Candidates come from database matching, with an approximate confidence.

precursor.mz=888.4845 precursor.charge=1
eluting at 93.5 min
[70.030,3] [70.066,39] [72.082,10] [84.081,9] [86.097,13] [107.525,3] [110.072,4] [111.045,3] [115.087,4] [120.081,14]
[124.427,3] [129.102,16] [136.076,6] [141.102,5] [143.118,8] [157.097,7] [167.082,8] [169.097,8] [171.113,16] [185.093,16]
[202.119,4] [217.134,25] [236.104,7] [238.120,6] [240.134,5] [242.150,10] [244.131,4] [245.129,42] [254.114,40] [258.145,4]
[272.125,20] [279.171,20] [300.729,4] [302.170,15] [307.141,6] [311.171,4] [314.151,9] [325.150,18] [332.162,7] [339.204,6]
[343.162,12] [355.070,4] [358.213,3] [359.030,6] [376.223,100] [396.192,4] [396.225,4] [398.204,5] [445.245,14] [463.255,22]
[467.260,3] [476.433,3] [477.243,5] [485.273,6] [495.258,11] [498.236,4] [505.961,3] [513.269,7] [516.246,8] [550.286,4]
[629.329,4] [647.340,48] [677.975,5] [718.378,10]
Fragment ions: 70.066 is imm(P) | 72.082 is imm(V) | 86.097 is imm(L/I) | 120.081 is imm(F) | 141.102 is AP-CO internal | 143.118 is a_2 | 157.097 is PS-CO internal | 167.082 is PS-H2O internal | 169.097 is AP internal | 171.113 is b_2 | 185.093 is PS internal | 217.134 is PF-CO internal | 242.150 is b_3 | 245.129 is PF internal | 254.114 is PSS-H2O internal | 272.125 is PSS internal | 279.171 is y_2 | 314.151 is SPF-H2O internal | 332.162 is SPF internal | 339.204 is b_4 | 343.162 is APSS internal | 358.213 is y_3-H2O | 376.223 is y_3 | 445.245 is y_4-H2O | 463.255 is y_4 | 485.273 is a_6 | 495.258 is b_6-H2O | 513.269 is b_6 | 516.246 is PSSPF internal | 550.286 is y_5 | 629.329 is y_6-H2O | 647.340 is y_6 | 718.378 is y_7
Candidates, best first:
#1 AVAPSSPFL (very high)
Mods: none
Precursor mass error: +2.2 ppm
Explained intensity: 77%
Bond coverage: 6 of 8
From protein: RAB6A-GEF complex partner protein 2 (RGP1, Q92546)
Position in protein: 174-182
Organism: Homo sapiens
Observed mass: 887.477 Da
Order not fixed by the main ion series: A1-V2, F8-L9

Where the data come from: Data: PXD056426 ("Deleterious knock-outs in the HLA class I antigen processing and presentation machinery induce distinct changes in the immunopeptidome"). Species sampled: Homo sapiens. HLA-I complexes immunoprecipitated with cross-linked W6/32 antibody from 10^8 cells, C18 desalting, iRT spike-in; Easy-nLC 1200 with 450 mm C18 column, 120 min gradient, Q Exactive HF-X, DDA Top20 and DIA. Sample details: strain: HAP1; material: cultured cells; extract: HLA class I immunopeptides (W6/32 immunoprecipitation). Protease: none. Peptides were fragmented with HCD.